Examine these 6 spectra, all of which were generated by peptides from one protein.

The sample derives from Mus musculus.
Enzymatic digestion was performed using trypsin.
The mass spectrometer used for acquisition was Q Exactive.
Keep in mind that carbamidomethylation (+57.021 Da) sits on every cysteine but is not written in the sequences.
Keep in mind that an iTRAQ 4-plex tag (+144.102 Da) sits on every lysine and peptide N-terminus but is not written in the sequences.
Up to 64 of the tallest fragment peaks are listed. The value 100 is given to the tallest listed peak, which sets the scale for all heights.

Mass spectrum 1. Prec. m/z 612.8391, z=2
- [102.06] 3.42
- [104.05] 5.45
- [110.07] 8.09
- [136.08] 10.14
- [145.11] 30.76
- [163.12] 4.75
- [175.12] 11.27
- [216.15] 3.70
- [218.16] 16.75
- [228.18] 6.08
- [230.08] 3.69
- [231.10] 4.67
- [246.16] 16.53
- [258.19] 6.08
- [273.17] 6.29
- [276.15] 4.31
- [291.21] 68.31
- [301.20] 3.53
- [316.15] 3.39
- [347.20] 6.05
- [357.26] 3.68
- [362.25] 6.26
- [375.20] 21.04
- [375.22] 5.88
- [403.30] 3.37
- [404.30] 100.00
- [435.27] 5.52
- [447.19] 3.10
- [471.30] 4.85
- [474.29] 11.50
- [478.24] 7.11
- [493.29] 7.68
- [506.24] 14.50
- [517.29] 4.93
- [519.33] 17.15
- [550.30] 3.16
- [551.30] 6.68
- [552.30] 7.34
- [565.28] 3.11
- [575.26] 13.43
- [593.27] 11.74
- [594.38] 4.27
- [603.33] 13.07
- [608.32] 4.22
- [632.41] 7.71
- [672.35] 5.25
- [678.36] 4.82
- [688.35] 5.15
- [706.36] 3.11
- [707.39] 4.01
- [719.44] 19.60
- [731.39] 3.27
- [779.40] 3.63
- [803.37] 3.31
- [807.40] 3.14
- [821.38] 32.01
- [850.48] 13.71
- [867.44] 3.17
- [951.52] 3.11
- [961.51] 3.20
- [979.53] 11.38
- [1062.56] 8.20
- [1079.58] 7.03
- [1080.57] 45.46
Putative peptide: TEMSLDLK, 0.99
Peak identities:
- [102.06] 3.42 <immonium E>
- [104.05] 5.45 <immonium M>
- [110.07] 8.09 <none>
- [136.08] 10.14 <none>
- [145.11] 30.76 <tag ion>
- [163.12] 4.75 <none>
- [175.12] 11.27 <none>
- [216.15] 3.70 <none>
- [218.16] 16.75 <a1>
- [228.18] 6.08 <none>
- [230.08] 3.69 <none>
- [231.10] 4.67 <none>
- [246.16] 16.53 <b1>
- [258.19] 6.08 <none>
- [273.17] 6.29 <none>
- [276.15] 4.31 <none>
- [291.21] 68.31 <y1>
- [301.20] 3.53 <none>
- [316.15] 3.39 <internal SLD>
- [347.20] 6.05 <a2>
- [357.26] 3.68 <none>
- [362.25] 6.26 <none>
- [375.20] 21.04 <b2>
- [375.22] 5.88 <none>
- [403.30] 3.37 <none>
- [404.30] 100.00 <y2>
- [435.27] 5.52 <none>
- [447.19] 3.10 <internal MSLD>
- [471.30] 4.85 <none>
- [474.29] 11.50 <none>
- [478.24] 7.11 <a3>
- [493.29] 7.68 <none>
- [506.24] 14.50 <b3>
- [517.29] 4.93 <none>
- [519.33] 17.15 <y3>
- [550.30] 3.16 <none>
- [551.30] 6.68 <none>
- [552.30] 7.34 <none>
- [565.28] 3.11 <a4>
- [575.26] 13.43 <b4-H2O>
- [593.27] 11.74 <b4>
- [594.38] 4.27 <none>
- [603.33] 13.07 <none>
- [608.32] 4.22 <none>
- [632.41] 7.71 <y4>
- [672.35] 5.25 <none>
- [678.36] 4.82 <a5>
- [688.35] 5.15 <b5-H2O>
- [706.36] 3.11 <b5>
- [707.39] 4.01 <none>
- [719.44] 19.60 <y5>
- [731.39] 3.27 <none>
- [779.40] 3.63 <none>
- [803.37] 3.31 <b6-H2O>
- [807.40] 3.14 <none>
- [821.38] 32.01 <b6>
- [850.48] 13.71 <y6>
- [867.44] 3.17 <none>
- [951.52] 3.11 <none>
- [961.51] 3.20 <y7-H2O>
- [979.53] 11.38 <y7>
- [1062.56] 8.20 <none>
- [1079.58] 7.03 <none>
- [1080.57] 45.46 <none>

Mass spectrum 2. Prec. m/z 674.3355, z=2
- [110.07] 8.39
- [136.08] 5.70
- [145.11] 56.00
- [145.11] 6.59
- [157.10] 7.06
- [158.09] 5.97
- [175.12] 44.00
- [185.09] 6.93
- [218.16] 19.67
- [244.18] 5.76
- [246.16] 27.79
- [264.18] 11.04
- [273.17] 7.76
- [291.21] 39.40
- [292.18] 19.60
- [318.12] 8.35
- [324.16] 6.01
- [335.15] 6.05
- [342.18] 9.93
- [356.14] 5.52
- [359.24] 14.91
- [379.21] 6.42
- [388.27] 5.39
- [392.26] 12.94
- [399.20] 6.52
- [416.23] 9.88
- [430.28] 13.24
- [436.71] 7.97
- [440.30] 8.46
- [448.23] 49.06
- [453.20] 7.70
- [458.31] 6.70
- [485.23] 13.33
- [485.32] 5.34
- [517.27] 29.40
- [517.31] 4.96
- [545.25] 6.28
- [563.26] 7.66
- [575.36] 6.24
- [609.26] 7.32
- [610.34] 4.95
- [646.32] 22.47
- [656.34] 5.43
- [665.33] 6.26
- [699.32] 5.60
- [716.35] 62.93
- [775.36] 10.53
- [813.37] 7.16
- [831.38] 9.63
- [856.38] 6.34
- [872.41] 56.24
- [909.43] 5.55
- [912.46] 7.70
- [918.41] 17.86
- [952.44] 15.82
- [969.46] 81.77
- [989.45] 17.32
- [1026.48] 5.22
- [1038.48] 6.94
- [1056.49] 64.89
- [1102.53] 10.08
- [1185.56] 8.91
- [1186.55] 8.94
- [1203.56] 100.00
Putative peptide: FSPPEETGPSR, 0.99
Peak identities:
- [110.07] 8.39 <none>
- [136.08] 5.70 <none>
- [145.11] 56.00 <tag ion>
- [145.11] 6.59 <none>
- [157.10] 7.06 <none>
- [158.09] 5.97 <y1-NH3>
- [175.12] 44.00 <y1>
- [185.09] 6.93 <none>
- [218.16] 19.67 <none>
- [244.18] 5.76 <none>
- [246.16] 27.79 <none>
- [264.18] 11.04 <a1>
- [273.17] 7.76 <none>
- [291.21] 39.40 <none>
- [292.18] 19.60 <b1>
- [318.12] 8.35 <none>
- [324.16] 6.01 <internal PPE>
- [335.15] 6.05 <none>
- [342.18] 9.93 <y3-NH3>
- [356.14] 5.52 <internal PEE>
- [359.24] 14.91 <none>
- [379.21] 6.42 <b2>
- [388.27] 5.39 <none>
- [392.26] 12.94 <none>
- [399.20] 6.52 <y4-NH3>
- [416.23] 9.88 <y4>
- [430.28] 13.24 <none>
- [436.71] 7.97 <y8++>
- [440.30] 8.46 <none>
- [448.23] 49.06 <none>
- [453.20] 7.70 <internal PPEE>
- [458.31] 6.70 <none>
- [485.23] 13.33 <y9++>
- [485.32] 5.34 <none>
- [517.27] 29.40 <y5>
- [517.31] 4.96 <none>
- [545.25] 6.28 <none>
- [563.26] 7.66 <none>
- [575.36] 6.24 <none>
- [609.26] 7.32 <none>
- [610.34] 4.95 <none>
- [646.32] 22.47 <y6>
- [656.34] 5.43 <none>
- [665.33] 6.26 <parent-H2O++>
- [699.32] 5.60 <none>
- [716.35] 62.93 <none>
- [775.36] 10.53 <y7>
- [813.37] 7.16 <none>
- [831.38] 9.63 <none>
- [856.38] 6.34 <none>
- [872.41] 56.24 <y8>
- [909.43] 5.55 <none>
- [912.46] 7.70 <none>
- [918.41] 17.86 <none>
- [952.44] 15.82 <y9-NH3>
- [969.46] 81.77 <y9>
- [989.45] 17.32 <none>
- [1026.48] 5.22 <none>
- [1038.48] 6.94 <y10-H2O>
- [1056.49] 64.89 <y10>
- [1102.53] 10.08 <none>
- [1185.56] 8.91 <none>
- [1186.55] 8.94 <none>
- [1203.56] 100.00 <none>

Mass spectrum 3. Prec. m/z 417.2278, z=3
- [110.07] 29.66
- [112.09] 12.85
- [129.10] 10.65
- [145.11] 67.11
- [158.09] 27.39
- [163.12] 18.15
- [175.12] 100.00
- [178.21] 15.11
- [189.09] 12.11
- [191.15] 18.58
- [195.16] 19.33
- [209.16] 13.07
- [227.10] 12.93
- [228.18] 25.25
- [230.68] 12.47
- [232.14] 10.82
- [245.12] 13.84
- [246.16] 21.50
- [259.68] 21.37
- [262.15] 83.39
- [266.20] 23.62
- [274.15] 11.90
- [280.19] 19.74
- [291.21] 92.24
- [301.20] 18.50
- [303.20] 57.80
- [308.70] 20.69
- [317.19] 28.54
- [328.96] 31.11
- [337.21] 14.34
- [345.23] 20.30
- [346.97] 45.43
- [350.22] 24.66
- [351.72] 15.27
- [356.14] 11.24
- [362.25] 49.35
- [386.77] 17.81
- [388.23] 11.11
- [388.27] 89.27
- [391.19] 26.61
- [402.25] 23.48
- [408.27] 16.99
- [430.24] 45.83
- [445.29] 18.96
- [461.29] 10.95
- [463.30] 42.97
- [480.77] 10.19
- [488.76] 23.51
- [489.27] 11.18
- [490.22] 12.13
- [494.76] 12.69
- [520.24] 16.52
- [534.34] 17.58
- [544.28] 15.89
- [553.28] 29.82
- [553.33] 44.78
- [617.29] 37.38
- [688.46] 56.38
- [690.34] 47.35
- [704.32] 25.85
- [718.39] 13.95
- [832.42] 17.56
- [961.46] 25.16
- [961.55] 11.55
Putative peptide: EKSPEESR, 0.90
Peak identities:
- [110.07] 29.66 <none>
- [112.09] 12.85 <immonium R-NH3>
- [129.10] 10.65 <none>
- [145.11] 67.11 <tag ion>
- [158.09] 27.39 <y1-NH3>
- [163.12] 18.15 <none>
- [175.12] 100.00 <y1>
- [178.21] 15.11 <none>
- [189.09] 12.11 <none>
- [191.15] 18.58 <none>
- [195.16] 19.33 <none>
- [209.16] 13.07 <none>
- [227.10] 12.93 <none>
- [228.18] 25.25 <none>
- [230.68] 12.47 <none>
- [232.14] 10.82 <none>
- [245.12] 13.84 <y2-NH3>
- [246.16] 21.50 <a1>
- [259.68] 21.37 <none>
- [262.15] 83.39 <y2>
- [266.20] 23.62 <none>
- [274.15] 11.90 <b1>
- [280.19] 19.74 <none>
- [291.21] 92.24 <none>
- [301.20] 18.50 <none>
- [303.20] 57.80 <none>
- [308.70] 20.69 <none>
- [317.19] 28.54 <b3++>
- [328.96] 31.11 <none>
- [337.21] 14.34 <none>
- [345.23] 20.30 <none>
- [346.97] 45.43 <none>
- [350.22] 24.66 <none>
- [351.72] 15.27 <none>
- [356.14] 11.24 <internal PEE>
- [362.25] 49.35 <none>
- [386.77] 17.81 <none>
- [388.23] 11.11 <none>
- [388.27] 89.27 <none>
- [391.19] 26.61 <y3>
- [402.25] 23.48 <none>
- [408.27] 16.99 <none>
- [430.24] 45.83 <b5++>
- [445.29] 18.96 <none>
- [461.29] 10.95 <none>
- [463.30] 42.97 <none>
- [480.77] 10.19 <none>
- [488.76] 23.51 <y7++>
- [489.27] 11.18 <none>
- [490.22] 12.13 <none>
- [494.76] 12.69 <b6++>
- [520.24] 16.52 <y4>
- [534.34] 17.58 <none>
- [544.28] 15.89 <none>
- [553.28] 29.82 <none>
- [553.33] 44.78 <none>
- [617.29] 37.38 <y5>
- [688.46] 56.38 <none>
- [690.34] 47.35 <none>
- [704.32] 25.85 <y6>
- [718.39] 13.95 <none>
- [832.42] 17.56 <none>
- [961.46] 25.16 <none>
- [961.55] 11.55 <none>

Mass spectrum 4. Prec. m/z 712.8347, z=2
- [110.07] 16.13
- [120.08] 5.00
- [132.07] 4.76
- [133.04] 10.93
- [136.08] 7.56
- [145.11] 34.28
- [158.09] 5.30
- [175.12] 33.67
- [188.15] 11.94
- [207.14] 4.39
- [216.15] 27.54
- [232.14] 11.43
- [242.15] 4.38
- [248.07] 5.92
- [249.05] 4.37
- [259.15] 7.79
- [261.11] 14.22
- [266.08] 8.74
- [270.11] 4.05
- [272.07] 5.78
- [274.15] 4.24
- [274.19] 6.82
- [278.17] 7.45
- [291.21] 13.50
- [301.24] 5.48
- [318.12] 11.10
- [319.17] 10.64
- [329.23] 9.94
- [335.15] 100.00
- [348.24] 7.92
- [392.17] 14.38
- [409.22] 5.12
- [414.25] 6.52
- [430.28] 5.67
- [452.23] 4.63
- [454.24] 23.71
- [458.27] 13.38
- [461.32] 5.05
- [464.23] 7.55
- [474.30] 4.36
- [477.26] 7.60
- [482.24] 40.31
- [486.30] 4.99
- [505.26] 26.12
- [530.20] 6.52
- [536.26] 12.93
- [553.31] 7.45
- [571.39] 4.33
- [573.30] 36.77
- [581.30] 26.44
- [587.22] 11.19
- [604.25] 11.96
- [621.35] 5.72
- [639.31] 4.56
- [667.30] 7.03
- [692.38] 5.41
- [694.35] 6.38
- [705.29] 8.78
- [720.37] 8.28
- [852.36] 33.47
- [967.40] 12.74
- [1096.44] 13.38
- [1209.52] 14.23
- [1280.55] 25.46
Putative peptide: ALEDFTGPDCR, 0.99
Peak identities:
- [110.07] 16.13 <none>
- [120.08] 5.00 <immonium F>
- [132.07] 4.76 <none>
- [133.04] 10.93 <immonium C(cam)>
- [136.08] 7.56 <none>
- [145.11] 34.28 <tag ion>
- [158.09] 5.30 <y1-NH3>
- [175.12] 33.67 <y1>
- [188.15] 11.94 <a1>
- [207.14] 4.39 <none>
- [216.15] 27.54 <b1>
- [232.14] 11.43 <none>
- [242.15] 4.38 <none>
- [248.07] 5.92 <none>
- [249.05] 4.37 <none>
- [259.15] 7.79 <none>
- [261.11] 14.22 <none>
- [266.08] 8.74 <none>
- [270.11] 4.05 <internal GPD>
- [272.07] 5.78 <none>
- [274.15] 4.24 <none>
- [274.19] 6.82 <none>
- [278.17] 7.45 <none>
- [291.21] 13.50 <none>
- [301.24] 5.48 <a2>
- [318.12] 11.10 <y2-NH3>
- [319.17] 10.64 <none>
- [329.23] 9.94 <b2>
- [335.15] 100.00 <y2>
- [348.24] 7.92 <none>
- [392.17] 14.38 <none>
- [409.22] 5.12 <none>
- [414.25] 6.52 <none>
- [430.28] 5.67 <a3>
- [452.23] 4.63 <none>
- [454.24] 23.71 <none>
- [458.27] 13.38 <b3>
- [461.32] 5.05 <none>
- [464.23] 7.55 <none>
- [474.30] 4.36 <none>
- [477.26] 7.60 <none>
- [482.24] 40.31 <none>
- [486.30] 4.99 <none>
- [505.26] 26.12 <none>
- [530.20] 6.52 <y4-NH3>
- [536.26] 12.93 <none>
- [553.31] 7.45 <none>
- [571.39] 4.33 <none>
- [573.30] 36.77 <b4>
- [581.30] 26.44 <none>
- [587.22] 11.19 <y5-NH3>
- [604.25] 11.96 <y5>
- [621.35] 5.72 <none>
- [639.31] 4.56 <none>
- [667.30] 7.03 <none>
- [692.38] 5.41 <a5>
- [694.35] 6.38 <none>
- [705.29] 8.78 <y6>
- [720.37] 8.28 <b5>
- [852.36] 33.47 <y7>
- [967.40] 12.74 <y8>
- [1096.44] 13.38 <y9>
- [1209.52] 14.23 <y10>
- [1280.55] 25.46 <none>

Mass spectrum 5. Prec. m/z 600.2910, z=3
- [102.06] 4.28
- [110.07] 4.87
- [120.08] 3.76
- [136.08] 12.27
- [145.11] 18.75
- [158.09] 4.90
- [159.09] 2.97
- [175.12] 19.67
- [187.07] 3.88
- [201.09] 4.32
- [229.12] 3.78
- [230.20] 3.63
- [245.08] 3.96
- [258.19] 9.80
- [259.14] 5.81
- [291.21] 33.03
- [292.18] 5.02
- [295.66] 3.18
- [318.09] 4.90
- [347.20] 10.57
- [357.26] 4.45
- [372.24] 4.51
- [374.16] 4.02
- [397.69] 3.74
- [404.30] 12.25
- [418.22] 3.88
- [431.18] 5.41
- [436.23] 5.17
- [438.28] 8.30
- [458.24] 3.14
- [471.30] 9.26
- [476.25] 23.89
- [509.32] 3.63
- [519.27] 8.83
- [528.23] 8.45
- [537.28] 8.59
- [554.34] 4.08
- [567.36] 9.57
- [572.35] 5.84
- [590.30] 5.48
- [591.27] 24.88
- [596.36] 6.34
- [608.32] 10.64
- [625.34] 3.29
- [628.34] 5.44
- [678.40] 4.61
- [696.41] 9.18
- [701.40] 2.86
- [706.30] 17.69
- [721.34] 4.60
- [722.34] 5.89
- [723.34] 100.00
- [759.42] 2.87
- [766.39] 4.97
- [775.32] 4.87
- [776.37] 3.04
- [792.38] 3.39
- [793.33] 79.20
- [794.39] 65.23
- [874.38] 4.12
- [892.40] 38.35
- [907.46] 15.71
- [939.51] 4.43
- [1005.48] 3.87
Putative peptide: FGSTADALVSDDEATR, 0.99
Peak identities:
- [102.06] 4.28 <immonium E>
- [110.07] 4.87 <none>
- [120.08] 3.76 <immonium F>
- [136.08] 12.27 <none>
- [145.11] 18.75 <tag ion>
- [158.09] 4.90 <y1-NH3>
- [159.09] 2.97 <none>
- [175.12] 19.67 <y1>
- [187.07] 3.88 <internal AD>
- [201.09] 4.32 <internal EA>
- [229.12] 3.78 <none>
- [230.20] 3.63 <none>
- [245.08] 3.96 <internal DE>
- [258.19] 9.80 <none>
- [259.14] 5.81 <y2-NH3>
- [291.21] 33.03 <none>
- [292.18] 5.02 <b1>
- [295.66] 3.18 <none>
- [318.09] 4.90 <internal SDD>
- [347.20] 10.57 <y3>
- [357.26] 4.45 <none>
- [372.24] 4.51 <none>
- [374.16] 4.02 <none>
- [397.69] 3.74 <none>
- [404.30] 12.25 <none>
- [418.22] 3.88 <b3-H2O>
- [431.18] 5.41 <none>
- [436.23] 5.17 <b3>
- [438.28] 8.30 <none>
- [458.24] 3.14 <y4-H2O>
- [471.30] 9.26 <none>
- [476.25] 23.89 <y4>
- [509.32] 3.63 <none>
- [519.27] 8.83 <b4-H2O>
- [528.23] 8.45 <none>
- [537.28] 8.59 <b4>
- [554.34] 4.08 <none>
- [567.36] 9.57 <none>
- [572.35] 5.84 <none>
- [590.30] 5.48 <b5-H2O>
- [591.27] 24.88 <y5>
- [596.36] 6.34 <none>
- [608.32] 10.64 <b5>
- [625.34] 3.29 <none>
- [628.34] 5.44 <none>
- [678.40] 4.61 <none>
- [696.41] 9.18 <none>
- [701.40] 2.86 <none>
- [706.30] 17.69 <y6>
- [721.34] 4.60 <none>
- [722.34] 5.89 <none>
- [723.34] 100.00 <b6>
- [759.42] 2.87 <none>
- [766.39] 4.97 <a7>
- [775.32] 4.87 <y7-H2O>
- [776.37] 3.04 <b7-H2O>
- [792.38] 3.39 <none>
- [793.33] 79.20 <y7>
- [794.39] 65.23 <b7>
- [874.38] 4.12 <y8-H2O>
- [892.40] 38.35 <y8>
- [907.46] 15.71 <b8>
- [939.51] 4.43 <none>
- [1005.48] 3.87 <y9>

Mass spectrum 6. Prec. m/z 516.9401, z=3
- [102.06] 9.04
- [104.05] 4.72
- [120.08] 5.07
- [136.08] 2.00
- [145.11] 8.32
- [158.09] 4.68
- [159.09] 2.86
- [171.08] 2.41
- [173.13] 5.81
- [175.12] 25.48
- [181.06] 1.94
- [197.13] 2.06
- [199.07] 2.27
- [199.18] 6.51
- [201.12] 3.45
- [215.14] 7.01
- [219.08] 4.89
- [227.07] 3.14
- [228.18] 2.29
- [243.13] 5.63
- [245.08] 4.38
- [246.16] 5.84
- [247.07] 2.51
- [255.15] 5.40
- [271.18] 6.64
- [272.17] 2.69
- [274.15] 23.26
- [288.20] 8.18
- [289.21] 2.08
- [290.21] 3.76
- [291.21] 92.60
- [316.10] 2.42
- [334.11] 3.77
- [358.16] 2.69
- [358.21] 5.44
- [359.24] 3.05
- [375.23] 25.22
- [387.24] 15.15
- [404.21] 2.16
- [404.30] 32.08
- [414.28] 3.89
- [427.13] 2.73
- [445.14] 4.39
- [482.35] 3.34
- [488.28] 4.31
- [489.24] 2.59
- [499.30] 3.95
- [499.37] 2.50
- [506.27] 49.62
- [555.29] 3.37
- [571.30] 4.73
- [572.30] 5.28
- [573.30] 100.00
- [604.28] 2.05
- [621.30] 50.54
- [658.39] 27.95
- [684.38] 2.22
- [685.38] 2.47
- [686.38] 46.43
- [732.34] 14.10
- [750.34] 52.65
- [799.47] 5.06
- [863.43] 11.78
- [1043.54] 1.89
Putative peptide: ELEGLLEDMSIR, 0.99
Peak identities:
- [102.06] 9.04 <immonium E>
- [104.05] 4.72 <immonium M>
- [120.08] 5.07 <none>
- [136.08] 2.00 <none>
- [145.11] 8.32 <tag ion>
- [158.09] 4.68 <y1-NH3>
- [159.09] 2.86 <none>
- [171.08] 2.41 <none>
- [173.13] 5.81 <internal SI-CO>
- [175.12] 25.48 <y1>
- [181.06] 1.94 <none>
- [197.13] 2.06 <none>
- [199.07] 2.27 <none>
- [199.18] 6.51 <none>
- [201.12] 3.45 <internal SI>
- [215.14] 7.01 <internal LE-CO>
- [219.08] 4.89 <internal MS>
- [227.07] 3.14 <internal ED-H2O>
- [228.18] 2.29 <none>
- [243.13] 5.63 <internal LE>
- [245.08] 4.38 <internal ED>
- [246.16] 5.84 <a1>
- [247.07] 2.51 <internal DM>
- [255.15] 5.40 <none>
- [271.18] 6.64 <y2-NH3>
- [272.17] 2.69 <none>
- [274.15] 23.26 <b1>
- [288.20] 8.18 <y2>
- [289.21] 2.08 <none>
- [290.21] 3.76 <none>
- [291.21] 92.60 <none>
- [316.10] 2.42 <internal DMS-H2O>
- [334.11] 3.77 <internal DMS>
- [358.16] 2.69 <internal LED>
- [358.21] 5.44 <y3-NH3>
- [359.24] 3.05 <a2>
- [375.23] 25.22 <y3>
- [387.24] 15.15 <b2>
- [404.21] 2.16 <none>
- [404.30] 32.08 <none>
- [414.28] 3.89 <none>
- [427.13] 2.73 <none>
- [445.14] 4.39 <none>
- [482.35] 3.34 <none>
- [488.28] 4.31 <a3>
- [489.24] 2.59 <y4-NH3>
- [499.30] 3.95 <none>
- [499.37] 2.50 <none>
- [506.27] 49.62 <y4>
- [555.29] 3.37 <b4-H2O>
- [571.30] 4.73 <none>
- [572.30] 5.28 <none>
- [573.30] 100.00 <b4>
- [604.28] 2.05 <y5-NH3>
- [621.30] 50.54 <y5>
- [658.39] 27.95 <a5>
- [684.38] 2.22 <none>
- [685.38] 2.47 <none>
- [686.38] 46.43 <b5>
- [732.34] 14.10 <y6-H2O>
- [750.34] 52.65 <y6>
- [799.47] 5.06 <b6>
- [863.43] 11.78 <y7>
- [1043.54] 1.89 <b8>

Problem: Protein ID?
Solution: Transport and Golgi organization protein 1 homolog (Mia3, Q8BI84).